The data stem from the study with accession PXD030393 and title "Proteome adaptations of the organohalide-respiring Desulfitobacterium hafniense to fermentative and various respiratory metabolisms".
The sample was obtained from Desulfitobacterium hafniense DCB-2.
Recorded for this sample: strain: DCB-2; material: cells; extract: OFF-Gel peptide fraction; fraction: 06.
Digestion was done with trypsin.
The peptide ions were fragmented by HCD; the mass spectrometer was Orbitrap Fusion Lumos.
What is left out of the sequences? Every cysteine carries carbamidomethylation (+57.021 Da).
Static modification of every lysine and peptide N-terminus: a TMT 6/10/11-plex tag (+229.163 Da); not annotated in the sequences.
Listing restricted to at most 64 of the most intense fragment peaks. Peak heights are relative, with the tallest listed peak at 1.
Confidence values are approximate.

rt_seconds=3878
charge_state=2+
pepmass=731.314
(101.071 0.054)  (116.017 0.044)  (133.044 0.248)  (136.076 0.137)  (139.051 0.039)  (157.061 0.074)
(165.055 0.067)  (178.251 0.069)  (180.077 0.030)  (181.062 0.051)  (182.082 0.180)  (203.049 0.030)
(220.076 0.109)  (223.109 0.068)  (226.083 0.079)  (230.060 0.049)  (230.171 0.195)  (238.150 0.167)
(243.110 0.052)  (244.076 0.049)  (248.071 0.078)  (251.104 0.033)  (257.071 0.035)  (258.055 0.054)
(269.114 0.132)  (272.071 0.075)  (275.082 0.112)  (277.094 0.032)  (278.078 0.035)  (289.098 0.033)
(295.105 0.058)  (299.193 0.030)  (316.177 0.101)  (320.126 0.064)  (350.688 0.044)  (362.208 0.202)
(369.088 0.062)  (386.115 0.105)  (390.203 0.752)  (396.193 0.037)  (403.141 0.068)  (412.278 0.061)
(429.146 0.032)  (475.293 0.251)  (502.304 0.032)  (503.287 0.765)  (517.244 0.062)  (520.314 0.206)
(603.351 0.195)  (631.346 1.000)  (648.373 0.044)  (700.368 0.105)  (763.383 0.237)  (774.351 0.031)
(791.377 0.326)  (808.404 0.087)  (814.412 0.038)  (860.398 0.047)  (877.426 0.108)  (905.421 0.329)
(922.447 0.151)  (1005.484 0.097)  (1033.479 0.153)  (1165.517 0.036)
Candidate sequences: {"CIQCNQCSY": "99%"}
Chemical formula: C55[13C]4H93N16[15N]O20S3
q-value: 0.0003
Protein's organism: Desulfitobacterium hafniense
Observed mass: 1460.613 Da
Peptide ends: one end was not made by the enzyme
Residues the ladder does not order: none
Matched peaks:
| m/z | ion |
|---|---|
| 182.082 | y1 |
| 269.114 | y2 |
| 429.146 | y3 |
| 390.203 | b1 |
| 503.287 | b2 |
| 631.346 | b3 |
| 791.377 | b4 |
| 905.421 | b5 |
| 1033.479 | b6 |
| 251.104 | y2-H2O |
| 774.351 | b4-NH3 |
| 362.208 | a1 |
| 475.293 | a2 |
| 603.351 | a3 |
| 763.383 | a4 |
| 877.426 | a5 |
| 1005.484 | a6 |
| 220.076 | int. CS-CO |
| 230.060 | int. CS-H2O |
| 243.110 | int. NQ |
| 248.071 | int. CS |
| 275.082 | int. CN |
| 289.098 | int. QC |
| 403.141 | int. QCN |
| 101.071 | imm Q |
| 133.044 | imm C(cam) |
| 136.076 | imm Y |
| 230.171 | whole tag |